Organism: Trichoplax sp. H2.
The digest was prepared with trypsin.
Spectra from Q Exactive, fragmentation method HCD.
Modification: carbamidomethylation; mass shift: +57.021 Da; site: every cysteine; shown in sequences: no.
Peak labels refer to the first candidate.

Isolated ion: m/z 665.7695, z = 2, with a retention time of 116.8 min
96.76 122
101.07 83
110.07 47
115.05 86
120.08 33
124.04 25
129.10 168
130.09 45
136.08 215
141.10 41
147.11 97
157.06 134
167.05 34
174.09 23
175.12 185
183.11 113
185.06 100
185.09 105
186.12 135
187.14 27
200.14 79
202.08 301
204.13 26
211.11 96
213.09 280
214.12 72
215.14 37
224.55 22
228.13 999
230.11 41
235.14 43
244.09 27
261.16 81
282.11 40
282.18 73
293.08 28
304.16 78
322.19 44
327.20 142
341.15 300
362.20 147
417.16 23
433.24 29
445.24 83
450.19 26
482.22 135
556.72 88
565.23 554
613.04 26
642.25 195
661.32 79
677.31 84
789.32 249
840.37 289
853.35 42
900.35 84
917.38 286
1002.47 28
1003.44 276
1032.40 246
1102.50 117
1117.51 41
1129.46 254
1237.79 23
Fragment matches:
  175.12 y1
  322.19 y2
  482.22 y3
  642.25 y4
  789.32 y5
  917.38 y6
  1032.40 y7
  1129.46 y8
  565.23 y8++
  202.08 b2
  900.35 y6-NH3
  556.72 y8-NH3++
  185.06 b2-NH3
  282.11 b3-NH3
  174.09 a2
  341.15 internal-PDQ
  101.07 imm. Q
  120.08 imm. F
Hits:
  SNPDQFCCFR (99%)
Modifications: only the fixed ones
Precursor error: +1.1 ppm
Matched intensity: 40%
Backbone bonds with an ion: 8 of 9
Source protein: Uncharacterized protein (TRIADDRAFT_55865, B3RW29)
Position in protein: 214-223
Precursor neutral mass: 1329.524 Da